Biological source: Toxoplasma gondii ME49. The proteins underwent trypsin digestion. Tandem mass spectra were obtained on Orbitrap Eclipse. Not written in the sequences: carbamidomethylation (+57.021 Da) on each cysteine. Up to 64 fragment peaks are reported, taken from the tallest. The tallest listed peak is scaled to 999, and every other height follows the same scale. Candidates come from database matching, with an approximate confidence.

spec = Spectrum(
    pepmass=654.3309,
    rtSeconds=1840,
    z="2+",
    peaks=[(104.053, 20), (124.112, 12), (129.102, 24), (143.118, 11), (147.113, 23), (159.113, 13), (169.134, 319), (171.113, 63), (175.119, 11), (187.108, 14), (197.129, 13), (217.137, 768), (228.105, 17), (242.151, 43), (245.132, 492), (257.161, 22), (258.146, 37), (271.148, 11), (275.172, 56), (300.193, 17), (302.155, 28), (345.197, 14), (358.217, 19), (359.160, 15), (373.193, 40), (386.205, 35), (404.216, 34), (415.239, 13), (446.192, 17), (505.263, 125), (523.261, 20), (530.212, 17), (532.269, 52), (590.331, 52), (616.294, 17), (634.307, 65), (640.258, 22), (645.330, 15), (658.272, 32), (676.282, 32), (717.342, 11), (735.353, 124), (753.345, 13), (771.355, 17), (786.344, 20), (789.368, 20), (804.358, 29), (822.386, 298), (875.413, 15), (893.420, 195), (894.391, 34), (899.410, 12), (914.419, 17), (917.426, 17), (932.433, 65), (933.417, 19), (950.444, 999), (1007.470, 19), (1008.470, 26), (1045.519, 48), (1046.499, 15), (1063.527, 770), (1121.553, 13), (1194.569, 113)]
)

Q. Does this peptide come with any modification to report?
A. The answer is no.

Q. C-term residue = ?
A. Lysine, symbol K.

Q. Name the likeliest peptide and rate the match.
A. IMIGASTETEQK
How sure: 99%
Competing matches: -

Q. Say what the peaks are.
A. 147.113 y1; 275.172 y2; 404.216 y3; 505.263 y4; 634.307 y5; 735.353 y6; 822.386 y7; 893.420 y8; 950.444 y9; 1063.527 y10; 532.269 y10++; 1194.569 y11; 245.132 b2; 358.217 b3; 415.239 b4; 129.102 y1-H2O; 257.161 y2-H2O; 258.146 y2-NH3; 386.205 y3-H2O; 616.294 y5-H2O; 717.342 y6-H2O; 875.413 y8-H2O; 932.433 y9-H2O; 933.417 y9-NH3; 1045.519 y10-H2O; 1046.499 y10-NH3; 523.261 y10-H2O++; 217.137 a2; 645.330 precursor-H2O++; 143.118 internal-IG-CO; 171.113 internal-IG; 242.151 internal-IGA; 302.155 internal-MIG; 359.160 internal-TEQ; 373.193 internal-MIGA; 104.053 immonium M

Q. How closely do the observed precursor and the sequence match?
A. Since the calculated m/z is 654.3292, the error works out to +2.6 ppm.